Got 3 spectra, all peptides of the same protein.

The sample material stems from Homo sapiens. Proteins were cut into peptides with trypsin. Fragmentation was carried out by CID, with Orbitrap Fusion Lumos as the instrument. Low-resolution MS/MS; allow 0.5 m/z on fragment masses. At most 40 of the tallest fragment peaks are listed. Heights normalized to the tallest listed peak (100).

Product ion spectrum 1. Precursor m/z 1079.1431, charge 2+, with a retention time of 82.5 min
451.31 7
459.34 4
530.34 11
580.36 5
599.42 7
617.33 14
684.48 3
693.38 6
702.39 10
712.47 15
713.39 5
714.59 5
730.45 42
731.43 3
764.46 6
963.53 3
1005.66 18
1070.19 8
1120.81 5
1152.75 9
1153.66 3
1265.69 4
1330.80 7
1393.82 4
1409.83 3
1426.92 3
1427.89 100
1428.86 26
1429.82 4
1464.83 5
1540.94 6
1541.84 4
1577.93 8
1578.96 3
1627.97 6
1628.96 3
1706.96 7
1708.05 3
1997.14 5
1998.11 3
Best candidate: (tmtpro)-PGASLPPLDLQALEK(tmtpro)
Estimated confidence: very high, 99%
Lower-ranked matches: n/a
Labelled peaks: 451.31 = y1; 459.34 = b2; 530.34 = b3; 580.36 = y2; 599.42 = b4-H2O; 617.33 = b4; 693.38 = y3; 702.39 = a5; 712.47 = b5-H2O; 730.45 = b5; 731.43 = b5 isotope; 764.46 = y4; 1005.66 = y6; 1070.19 = precursor-H2O++; 1152.75 = b9; 1153.66 = b9 isotope; 1265.69 = b10; 1330.80 = y9; 1393.82 = b11; 1409.83 = y10-H2O; 1427.89 = y10; 1428.86 = y10 isotope; 1464.83 = b12; 1540.94 = y11; 1541.84 = y11 isotope; 1577.93 = b13; 1578.96 = b13 isotope; 1627.97 = y12; 1628.96 = y12 isotope; 1706.96 = b14; 1708.05 = b14 isotope

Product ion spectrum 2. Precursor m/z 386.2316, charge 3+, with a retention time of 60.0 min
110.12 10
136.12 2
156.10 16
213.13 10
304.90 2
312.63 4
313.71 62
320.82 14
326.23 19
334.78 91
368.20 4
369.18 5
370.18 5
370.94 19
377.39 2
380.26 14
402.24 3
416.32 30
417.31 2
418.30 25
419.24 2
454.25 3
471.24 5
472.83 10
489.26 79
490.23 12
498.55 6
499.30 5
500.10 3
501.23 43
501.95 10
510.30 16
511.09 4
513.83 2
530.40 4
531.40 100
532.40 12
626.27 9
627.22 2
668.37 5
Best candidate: (tmtpro)-LLHYLGH
Estimated confidence: very high, 99%
Lower-ranked matches: n/a
Labelled peaks: 110.12 = imm. H; 136.12 = imm. Y; 156.10 = y1; 213.13 = y2; 313.71 = y5++; 326.23 = y3; 334.78 = b3++; 380.26 = precursor-H2O+++; 416.32 = b4++; 418.30 = b1; 419.24 = b1 isotope; 472.83 = b5++; 489.26 = y4; 490.23 = y4 isotope; 501.23 = b6++; 531.40 = b2; 532.40 = b2 isotope; 626.27 = y5; 627.22 = y5 isotope; 668.37 = b3

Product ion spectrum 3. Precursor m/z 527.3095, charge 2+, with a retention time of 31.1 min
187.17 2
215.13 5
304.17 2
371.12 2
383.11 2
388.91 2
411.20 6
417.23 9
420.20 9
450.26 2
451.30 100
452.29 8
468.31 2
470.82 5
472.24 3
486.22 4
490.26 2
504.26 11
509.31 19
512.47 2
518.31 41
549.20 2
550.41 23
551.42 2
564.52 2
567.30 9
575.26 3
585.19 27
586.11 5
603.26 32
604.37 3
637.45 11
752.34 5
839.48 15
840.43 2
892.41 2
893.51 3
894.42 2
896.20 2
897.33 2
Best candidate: LTSDSVK(tmtpro)
Estimated confidence: very high, 99%
Lower-ranked matches: n/a
Labelled peaks: 187.17 = a2; 215.13 = b2; 411.20 = y5-H2O++; 417.23 = b4; 420.20 = y5++; 451.30 = y1; 452.29 = y1 isotope; 470.82 = y6++; 486.22 = b5-H2O; 504.26 = b5; 518.31 = precursor-H2O++; 550.41 = y2; 551.42 = y2 isotope; 575.26 = a6; 585.19 = b6-H2O; 586.11 = b6-H2O isotope; 603.26 = b6; 604.37 = b6 isotope; 637.45 = y3; 752.34 = y4; 839.48 = y5; 840.43 = y5 isotope

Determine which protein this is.
Pyruvate carboxylase, mitochondrial (PC, P11498).

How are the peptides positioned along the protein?
LTSDSVK (291-297), LLHYLGH (500-506), PGASLPPLDLQALEK (978-992).

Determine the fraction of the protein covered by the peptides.
The protein has 1178 residues and they cover 29 of them (2%).